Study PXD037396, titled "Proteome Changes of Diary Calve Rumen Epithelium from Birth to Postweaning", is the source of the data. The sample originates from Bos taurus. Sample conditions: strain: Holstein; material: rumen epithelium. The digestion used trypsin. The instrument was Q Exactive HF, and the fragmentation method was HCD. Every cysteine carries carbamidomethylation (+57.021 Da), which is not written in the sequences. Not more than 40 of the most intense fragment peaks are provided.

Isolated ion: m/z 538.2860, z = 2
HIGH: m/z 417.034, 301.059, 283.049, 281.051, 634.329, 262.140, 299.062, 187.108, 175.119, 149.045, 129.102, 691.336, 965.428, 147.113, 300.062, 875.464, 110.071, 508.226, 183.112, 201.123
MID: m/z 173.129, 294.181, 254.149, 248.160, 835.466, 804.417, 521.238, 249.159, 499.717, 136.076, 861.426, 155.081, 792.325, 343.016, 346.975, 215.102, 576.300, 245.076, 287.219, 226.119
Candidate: VTAIDVSTNR, probability 0.90
Modifications: none | Molecular formula: C44H78N14O17 | Matched intensity: 20% | Source protein: Heat shock protein family A (Hsp70) member 12B (HSPA12B, A0A3Q1MFK9) | Position in protein: 665-674 | Residues whose order the peaks leave open: V1-T2, V6-N9
Annotation: 173.129 (a_2), 175.119 (y_1), 183.112 (b_2-H2O), 201.123 (b_2), 254.149 (b_3-H2O), 576.300 (y_5), 691.336 (y_6), 804.417 (y_7), 875.464 (y_8)